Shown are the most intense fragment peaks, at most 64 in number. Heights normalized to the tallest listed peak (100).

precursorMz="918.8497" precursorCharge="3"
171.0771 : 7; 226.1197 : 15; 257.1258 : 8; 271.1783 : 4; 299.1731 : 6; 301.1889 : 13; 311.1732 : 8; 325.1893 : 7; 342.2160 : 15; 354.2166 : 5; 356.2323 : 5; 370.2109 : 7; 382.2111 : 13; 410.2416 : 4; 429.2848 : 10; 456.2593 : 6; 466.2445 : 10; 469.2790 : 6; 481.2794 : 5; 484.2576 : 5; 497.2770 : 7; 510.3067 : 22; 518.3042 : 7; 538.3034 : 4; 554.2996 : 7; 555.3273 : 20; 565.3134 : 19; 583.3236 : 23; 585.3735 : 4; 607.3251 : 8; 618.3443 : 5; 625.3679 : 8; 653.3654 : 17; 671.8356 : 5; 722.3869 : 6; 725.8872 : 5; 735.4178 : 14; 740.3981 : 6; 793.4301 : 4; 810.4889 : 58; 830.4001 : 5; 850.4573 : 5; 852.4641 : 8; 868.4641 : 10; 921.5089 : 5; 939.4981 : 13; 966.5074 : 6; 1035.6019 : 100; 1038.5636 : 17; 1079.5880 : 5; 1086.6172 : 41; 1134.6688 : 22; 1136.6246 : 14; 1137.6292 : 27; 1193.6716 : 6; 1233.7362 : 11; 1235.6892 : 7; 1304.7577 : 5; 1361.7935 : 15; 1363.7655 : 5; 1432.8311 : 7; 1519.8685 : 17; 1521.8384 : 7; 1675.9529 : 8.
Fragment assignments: 171.08 [int P[Oxidation]G] | 226.12 [int PQ] | 257.13 [b4] | 299.17 [int GAGL] | 301.19 [y3] | 325.19 [int VPQ] | 342.22 [a5] | 356.23 [int AGVK] | 370.21 [b5] | 382.21 [int PGAGV] | 429.28 [y4] | 456.26 [a7] | 466.24 [b7-H2O] | 484.26 [b7] | 497.28 [int P[Oxidation]GVGGL] | 510.31 [int PGAGVK] | 518.30 [y11^2] | 555.33 [a8] | 565.31 [b8-H2O] | 583.32 [b8] | 585.37 [y6] | 810.49 [y9] | 852.46 [b11] | 966.51 [b13] | 1035.60 [y11] | 1079.59 [b14] | 1086.62 [y25^2] | 1134.67 [y12] | 1233.74 [y13] | 1235.69 [b16] | 1361.79 [y15] | 1432.83 [y16] | 1519.87 [y17] | 1675.95 [y19]
Peptide call: AGAGLGGVP[Oxidation]GVGGLGVSAGAVVPQPGAGVKPGK
Reliability: leaning

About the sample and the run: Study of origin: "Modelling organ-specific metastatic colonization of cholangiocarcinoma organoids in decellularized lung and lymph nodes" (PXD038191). Sample: Homo sapiens. Experimental condition: material: decellularized lung tissue. Digestion protease: trypsin. MS/MS on Orbitrap Fusion Lumos, fragmentation by HCD.